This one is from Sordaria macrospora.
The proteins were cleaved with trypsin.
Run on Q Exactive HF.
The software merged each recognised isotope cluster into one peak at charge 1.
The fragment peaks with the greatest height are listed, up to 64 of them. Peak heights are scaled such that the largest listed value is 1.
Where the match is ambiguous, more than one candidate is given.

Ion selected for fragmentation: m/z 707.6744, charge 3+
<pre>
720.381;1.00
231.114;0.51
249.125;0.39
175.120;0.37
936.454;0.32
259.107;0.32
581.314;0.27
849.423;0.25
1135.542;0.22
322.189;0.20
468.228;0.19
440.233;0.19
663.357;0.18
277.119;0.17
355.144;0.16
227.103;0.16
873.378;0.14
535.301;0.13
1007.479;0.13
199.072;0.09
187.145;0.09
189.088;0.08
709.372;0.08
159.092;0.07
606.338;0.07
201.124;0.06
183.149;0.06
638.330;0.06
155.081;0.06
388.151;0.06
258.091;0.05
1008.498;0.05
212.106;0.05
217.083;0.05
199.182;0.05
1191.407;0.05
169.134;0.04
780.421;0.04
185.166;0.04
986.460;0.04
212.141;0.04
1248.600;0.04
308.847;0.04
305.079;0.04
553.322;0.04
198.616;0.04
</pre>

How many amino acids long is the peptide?
Number of residues: 20.

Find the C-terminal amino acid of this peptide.
The residue is arginine (R).

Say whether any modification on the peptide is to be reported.
Yes. To be listed: carbamidomethylation on C6.

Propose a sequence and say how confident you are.
EFEPPC[Carbamidomethyl]LIGAASEGGANVFR
Match confidence: confident

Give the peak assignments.
m/z 175.120: y1
m/z 189.088: SE-28 internal
m/z 199.072: SE-18 internal
m/z 217.083: SE internal
m/z 227.103: EP internal
m/z 249.125: a2
m/z 258.091: PC[Carbamidomethyl] internal
m/z 259.107: b2-18
m/z 277.119: b2
m/z 322.189: y2
m/z 355.144: PPC[Carbamidomethyl] internal
m/z 388.151: b3-18
m/z 468.228: PPC[Carbamidomethyl]L internal
m/z 535.301: y4
m/z 581.314: PPC[Carbamidomethyl]LI internal
m/z 606.338: y5
m/z 638.330: PPC[Carbamidomethyl]LIG internal
m/z 663.357: y6
m/z 720.381: y7
m/z 849.423: y8
m/z 873.378: b7
m/z 936.454: y9
m/z 986.460: b8
m/z 1007.479: y10
m/z 1135.542: y12

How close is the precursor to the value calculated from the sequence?
The deviation from the calculated m/z of 707.6738 is +0.8 ppm.